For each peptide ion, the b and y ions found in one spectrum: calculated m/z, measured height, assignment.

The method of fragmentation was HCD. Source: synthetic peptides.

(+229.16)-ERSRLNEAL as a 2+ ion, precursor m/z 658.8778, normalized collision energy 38
132.1019	2	y1
203.1390	2	y2
359.2128	6	b1
379.7272	6	b4^2
436.2692	2	b5^2
479.7751	8	y8^2
493.2906	5	b6^2
515.3139	2	b2
557.8120	23	b7^2
593.3305	12	b8^2
602.3459	100	b3
715.4097	1	y6
802.4418	4	y7
958.5428	3	y8

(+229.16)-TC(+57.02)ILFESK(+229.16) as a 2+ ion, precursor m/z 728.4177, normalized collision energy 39
331.2179	45	b1
376.2757	22	y1
463.3078	31	y2
491.2485	100	b2
592.3503	20	y3
604.3326	61	b3
717.4167	43	b4
739.4188	26	y4
852.5028	18	y5
864.4851	17	b5
993.5276	11	b6
1080.5597	2	b7
1125.6176	4	y7

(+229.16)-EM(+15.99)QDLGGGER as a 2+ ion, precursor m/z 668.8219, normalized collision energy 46
175.1190	61	y1
304.1616	4	y2
359.2128	36	b1
361.1830	6	y3
418.2045	8	y4
475.2259	14	y5
506.2482	3	b2
588.3100	100	y6
703.3369	10	y7
749.3337	5	b4
831.3955	10	y8
1033.4822	3	b8

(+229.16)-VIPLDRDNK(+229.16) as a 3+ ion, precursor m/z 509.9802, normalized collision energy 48
329.2386	100	b1
376.2757	15	y1
381.2270	12	y4^2
438.7405	1	y5^2
442.3227	85	b2
462.2974	1	b6^2
490.3187	19	y2
519.8109	2	b7^2
539.3754	2	b3
543.8089	6	y7^2
600.3509	1	y8^2
605.3456	10	y3
652.4595	2	b4
767.4865	3	b5
1086.6105	3	y7

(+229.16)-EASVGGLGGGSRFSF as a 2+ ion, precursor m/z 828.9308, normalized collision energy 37
166.0863	14	y1
253.1183	16	y2
359.2128	100	b1
400.1867	3	y3
430.2499	51	b2
517.2819	82	b3
556.2878	5	y4
616.3503	23	b4
629.3411	11	b12^2
643.3198	4	y5
673.3718	26	b5
700.3413	3	y6
730.3933	67	b6
746.3913	6	b14^2
757.3628	6	y7
814.3842	9	y8

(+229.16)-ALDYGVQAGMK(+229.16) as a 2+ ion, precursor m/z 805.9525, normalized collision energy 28
301.2073	20	b1
376.2757	20	y1
414.2914	20	b2
529.3184	100	b3
564.3377	20	y3
635.3748	20	y4
763.4333	20	y5
848.4716	20	b6
919.5233	20	y7
1082.5865	60	y8

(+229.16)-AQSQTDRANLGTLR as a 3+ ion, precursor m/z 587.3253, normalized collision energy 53
175.1190	100	y1
288.2030	11	y2
301.2073	58	b1
389.2507	3	y3
429.2659	62	b2
446.2722	19	y4
450.7723	3	y8^2
508.7697	5	b7^2
516.2979	24	b3
544.2883	2	b8^2
559.3562	10	y5
601.3098	11	b9^2
644.3565	15	b4
673.3992	8	y6
686.3625	2	b11^2
744.4363	13	y7
860.4312	8	b6

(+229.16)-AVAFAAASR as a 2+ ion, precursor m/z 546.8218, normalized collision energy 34
175.1190	100	y1
262.1510	10	y2
301.2073	97	b1
333.1881	8	y3
400.2757	62	b2
404.2252	11	y4
471.3128	49	b3
475.2623	19	y5
618.3813	59	b4
622.3307	30	y6
689.4184	91	b5
693.3679	71	y7
760.4555	88	b6
792.4363	69	y8
831.4926	53	b7
918.5247	30	b8

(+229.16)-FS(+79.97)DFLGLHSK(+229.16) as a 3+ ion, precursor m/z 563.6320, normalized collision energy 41
300.6870	28	y3^2
376.2757	39	y1
377.2386	11	b1
385.7397	2	y5^2
463.3078	100	y2
600.3667	29	y3
659.2639	9	b3
713.4507	2	y4
770.4722	8	y5
806.3323	11	b4
919.4164	2	b5
976.4379	5	b6

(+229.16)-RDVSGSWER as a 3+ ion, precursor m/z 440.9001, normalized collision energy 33
175.1190	95	y1
193.6393	11	b1^2
245.6241	4	y3^2
251.1528	100	b2^2
289.1401	5	y4^2
300.6870	6	b3^2
304.1616	14	y2
344.2030	10	b4^2
361.1668	2	y6^2
372.7137	7	b5^2
386.2713	1	b1
416.2297	30	b6^2
490.2408	23	y3
501.2982	3	b2
509.2694	43	b7^2
573.7907	61	b8^2
577.2729	17	y4
634.2944	32	y5
721.3264	24	y6
820.3948	15	y7
831.4522	6	b6
935.4218	3	y8
1017.5315	2	b7

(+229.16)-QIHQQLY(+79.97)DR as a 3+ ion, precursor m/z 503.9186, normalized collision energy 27
175.1190	54	y1
290.1459	9	y2
304.6895	53	b3^2
323.6335	9	y4^2
358.2288	12	b1
368.7188	99	b4^2
387.6628	5	y5^2
432.7481	78	b5^2
451.6920	36	y6^2
471.3128	27	b2
489.2901	18	b6^2
520.2215	16	y7^2
533.1755	45	y3
608.3718	100	b3
610.8049	13	b7^2
646.2596	66	y4
668.3184	61	b8^2
736.4304	7	b4
774.3182	20	y5
902.3768	8	y6

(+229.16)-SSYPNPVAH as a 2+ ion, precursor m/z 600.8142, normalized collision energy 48
156.0768	70	y1
227.1139	16	y2
317.2022	16	b1
404.2343	51	b2
423.2350	1	y4
537.2780	4	y5
567.2976	100	b3
664.3503	6	b4
778.3933	51	b5
875.4460	1	b6

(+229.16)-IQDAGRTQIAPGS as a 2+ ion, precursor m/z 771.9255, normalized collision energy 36
260.1241	100	y3
331.1612	24	y4
343.2543	43	b1
435.7534	7	b6^2
471.3128	19	b2
486.2772	6	b7^2
550.3065	36	b8^2
586.3398	91	b3
606.8485	45	b9^2
642.3671	80	b10^2
657.3769	14	b4
690.8935	10	b11^2
714.3984	8	b5
719.4042	16	b12^2
870.4995	8	b6
886.4741	5	y9
957.5112	57	y10
1072.5382	11	y11
1200.5967	17	y12
1212.6898	8	b9
1283.7269	13	b10

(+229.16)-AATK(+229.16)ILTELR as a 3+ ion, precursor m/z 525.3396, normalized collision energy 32
175.1190	17	y1
288.2030	47	y2
301.2073	3	b1
372.2444	1	b2
415.7787	6	b4^2
528.8627	15	b6^2
579.3865	10	b7^2
601.8871	2	y8^2
631.3774	3	y5
637.4057	6	y9^2
643.9078	100	b8^2
700.4499	16	b9^2
744.4614	2	y6